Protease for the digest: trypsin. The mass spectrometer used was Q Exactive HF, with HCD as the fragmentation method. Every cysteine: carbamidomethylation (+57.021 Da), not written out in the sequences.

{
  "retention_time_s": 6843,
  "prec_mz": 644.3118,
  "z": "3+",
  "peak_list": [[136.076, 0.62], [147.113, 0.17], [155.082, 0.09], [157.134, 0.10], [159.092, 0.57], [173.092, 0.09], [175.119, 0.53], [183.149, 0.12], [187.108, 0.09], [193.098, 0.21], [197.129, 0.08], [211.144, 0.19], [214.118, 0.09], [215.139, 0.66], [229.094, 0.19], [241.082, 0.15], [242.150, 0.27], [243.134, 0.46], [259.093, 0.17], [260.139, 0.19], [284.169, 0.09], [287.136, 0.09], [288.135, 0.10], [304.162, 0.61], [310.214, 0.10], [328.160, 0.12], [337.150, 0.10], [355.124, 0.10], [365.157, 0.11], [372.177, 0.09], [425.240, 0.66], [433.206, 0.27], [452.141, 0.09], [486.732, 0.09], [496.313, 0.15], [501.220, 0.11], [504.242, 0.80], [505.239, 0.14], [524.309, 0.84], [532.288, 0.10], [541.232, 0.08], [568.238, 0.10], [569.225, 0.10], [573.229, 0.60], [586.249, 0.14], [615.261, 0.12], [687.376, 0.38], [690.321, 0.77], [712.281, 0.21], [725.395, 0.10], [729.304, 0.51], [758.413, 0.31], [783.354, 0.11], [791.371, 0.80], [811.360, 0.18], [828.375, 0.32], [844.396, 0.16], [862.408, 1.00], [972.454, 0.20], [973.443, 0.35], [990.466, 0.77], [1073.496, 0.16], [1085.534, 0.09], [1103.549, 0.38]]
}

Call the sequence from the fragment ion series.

Charge 3+ and m/z 644.3118 put the neutral mass of the precursor at 1929.914 Da.

y series, C-terminal residue first, counted from water plus a proton (19.018):
y1 175.119: +156.101 = R
y2 304.162: +129.043 = E
y3 433.206: +129.044 = E
y4 504.242: +71.036 = A
y5 690.321: +186.079 = W
y6 791.371: +101.050 = T
y7 862.408: +71.037 = A
y8 990.466: +128.058 = Q
y9 1103.549: +113.083 = L/I
Spacing between the final y ion and MH+: 827.37 = a gap, left open

b ladder (N-terminus first), start = proton (1.007):
b2 243.134: +242.127 = perhaps E + L/I, or K + N (order unknown)
b3 372.177: +129.043 = E
b4 501.220: +129.043 = E
b5 615.261: +114.041 = N
b6 729.304: +114.043 = N
b7 828.375: +99.071 = V

These steps get as far as [242.127]EENNVLQATWAEER, leaving the gaps open. Mass does not tell L from I, so L stands for either.

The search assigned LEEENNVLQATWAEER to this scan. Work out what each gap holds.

LE accounts for the 242.127 gap (calc. 242.127).
Whole peptide: calculated 1929.907 Da, measured 1929.914.

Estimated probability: 99%
Peak identities: 175.119 y1; 304.162 y2; 433.206 y3; 504.242 y4; 690.321 y5; 791.371 y6; 862.408 y7; 990.466 y8; 1103.549 y9; 243.134 b2; 372.177 b3; 501.220 b4; 615.261 b5; 729.304 b6; 828.375 b7; 287.136 y2-NH3; 337.150 y5-NH3²⁺; 844.396 y7-H2O; 972.454 y8-H2O; 973.443 y8-NH3; 486.732 y8-H2O²⁺; 1085.534 y9-H2O; 712.281 b6-NH3; 215.139 a2; 155.082 internal AT-H2O; 173.092 internal AT; 214.118 internal NV; 229.094 internal NN; 241.082 internal EE-H2O; 242.150 internal LQ; 259.093 internal EE; 260.139 internal TW-CO; 288.135 internal TW; 328.160 internal NNV; 159.092 Imm-W